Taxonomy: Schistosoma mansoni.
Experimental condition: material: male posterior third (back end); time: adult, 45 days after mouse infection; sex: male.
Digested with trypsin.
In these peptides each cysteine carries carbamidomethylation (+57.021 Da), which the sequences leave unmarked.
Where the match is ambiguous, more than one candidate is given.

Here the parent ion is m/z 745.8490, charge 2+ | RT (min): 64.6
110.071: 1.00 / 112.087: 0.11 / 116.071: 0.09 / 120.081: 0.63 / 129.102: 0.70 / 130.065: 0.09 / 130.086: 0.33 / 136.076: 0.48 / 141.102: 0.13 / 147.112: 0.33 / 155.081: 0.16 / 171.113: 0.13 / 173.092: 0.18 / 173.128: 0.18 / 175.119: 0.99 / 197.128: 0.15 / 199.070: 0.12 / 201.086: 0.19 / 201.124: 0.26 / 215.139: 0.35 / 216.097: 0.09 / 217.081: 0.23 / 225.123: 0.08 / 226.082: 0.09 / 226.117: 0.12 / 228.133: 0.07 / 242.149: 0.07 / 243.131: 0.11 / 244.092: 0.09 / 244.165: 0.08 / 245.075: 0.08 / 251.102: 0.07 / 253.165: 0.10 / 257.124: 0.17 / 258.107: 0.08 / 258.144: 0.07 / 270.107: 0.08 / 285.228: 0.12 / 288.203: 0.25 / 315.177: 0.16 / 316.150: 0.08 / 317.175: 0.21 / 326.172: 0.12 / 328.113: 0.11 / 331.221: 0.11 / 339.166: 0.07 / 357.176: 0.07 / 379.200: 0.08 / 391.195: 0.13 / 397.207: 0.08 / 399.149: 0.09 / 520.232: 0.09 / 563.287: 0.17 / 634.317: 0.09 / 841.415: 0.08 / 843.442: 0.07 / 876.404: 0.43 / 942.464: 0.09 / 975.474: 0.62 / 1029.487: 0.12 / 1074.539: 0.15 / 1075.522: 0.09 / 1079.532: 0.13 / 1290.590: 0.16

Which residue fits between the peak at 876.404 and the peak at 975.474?
The residue mass of valine (V) is 99.068, which matches the gap of 99.070.

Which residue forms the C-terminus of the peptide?
R (arginine).

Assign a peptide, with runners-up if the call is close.
AESEVVEQVESER
How sure: 0.99

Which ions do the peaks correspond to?
R-NH3 immonium 112.087, a2 173.092, y1 175.119, b2 201.086, b3-H2O 270.107, int SEV 316.150, int VEQ-H2O 339.166, int VEQ 357.176, y3 391.195, b4-H2O 399.149, y4 520.232, y7 876.404, y8 975.474, y9 1074.539

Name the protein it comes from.
Uncharacterized protein (A0A5K4FDA3), residues 37 to 49 (shared; other genes: 5).